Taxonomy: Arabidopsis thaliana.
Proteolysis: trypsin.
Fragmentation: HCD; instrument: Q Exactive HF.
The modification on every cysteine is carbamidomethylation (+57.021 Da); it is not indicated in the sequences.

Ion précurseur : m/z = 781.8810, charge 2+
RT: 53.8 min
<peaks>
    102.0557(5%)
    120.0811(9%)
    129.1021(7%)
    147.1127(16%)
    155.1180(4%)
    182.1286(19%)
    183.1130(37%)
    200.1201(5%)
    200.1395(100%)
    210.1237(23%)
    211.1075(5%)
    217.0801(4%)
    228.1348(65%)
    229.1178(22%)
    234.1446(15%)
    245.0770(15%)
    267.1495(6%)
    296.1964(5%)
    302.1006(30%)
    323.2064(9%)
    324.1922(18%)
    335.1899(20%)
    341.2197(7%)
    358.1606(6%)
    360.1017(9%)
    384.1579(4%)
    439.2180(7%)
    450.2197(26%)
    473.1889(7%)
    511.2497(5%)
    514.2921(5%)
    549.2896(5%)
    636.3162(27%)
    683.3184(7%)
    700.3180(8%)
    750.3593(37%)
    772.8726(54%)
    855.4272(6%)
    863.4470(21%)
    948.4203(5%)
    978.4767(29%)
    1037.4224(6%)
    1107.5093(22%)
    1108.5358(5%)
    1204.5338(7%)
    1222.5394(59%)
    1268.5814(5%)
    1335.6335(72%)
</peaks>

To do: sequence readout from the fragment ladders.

Neutral precursor mass: 1561.747 Da, from m/z 781.8810 at charge 2+.

The y-ion series, read from the C-terminus, with a start of 19.018 (water plus a proton):
y1 147.1127: +128.0949 = K
y2 234.1446: +87.0319 = S
y3 335.1899: +101.0453 = T
y4 450.2197: +115.0298 = D
y5 549.2896: +99.0699 = V
y6 636.3162: +87.0266 = S
y7 750.3593: +114.0431 = N
y8 863.4470: +113.0877 = L/I
y9 978.4767: +115.0297 = D
y10 1107.5093: +129.0326 = E
y11 1222.5394: +115.0301 = D
y12 1335.6335: +113.0941 = L/I
Beyond the last y ion, up to the whole peptide (MH+): 227.12 = a gap (could be A + R, or L/I + N, or Q + V, in either order)

Beginning at a proton (1.007), read the b ions from the N-terminus:
b2 228.1348: +227.1275 = a gap (could be A + R, or L/I + N, or Q + V, in either order)
b3 341.2197: +113.0849 = L/I
b? 700.3180: +359.0983 = an open gap

So far the sequence reads <227.1275>LDEDLNSVDTSK, with masses in place of the unread parts. L = Leu or Ile.

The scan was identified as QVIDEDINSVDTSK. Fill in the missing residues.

QV weighs 227.127, for the gap of 227.1275.
Peptide mass: 1561.747 Da (calculated).

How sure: 99%
Fragment assignments:
| m/z | ion |
|---|---|
| 200.1395 | a2 |
| 1335.6335 | y12 |
| 228.1348 | b2 |
| 1222.5394 | y11 |
| 772.8726 | precursor-18(2+) |
| 750.3593 | y7 |
| 978.4767 | y9 |
| 636.3162 | y6 |
| 450.2197 | y4 |
| 210.1237 | b2-18 |
| 229.1178 | int. ID |
| 1107.5093 | y10 |
| 863.4470 | y8 |
| 335.1899 | y3 |
| 324.1922 | b3-17 |
| 147.1127 | y1 |
| 234.1446 | y2 |
| 245.0770 | int. DE |
| 360.1017 | int. DED |
| 323.2064 | b3-18 |
| 700.3180 | b6 |
| 473.1889 | int. IDED |
| 341.2197 | b3 |
| 129.1021 | y1-18 |
| 1204.5338 | y11-18 |
| 439.2180 | b4-17 |
| 358.1606 | int. IDE |
| 102.0557 | Imm-E |
| 549.2896 | y5 |
| 211.1075 | b2-17 |
| 217.0801 | int. DT |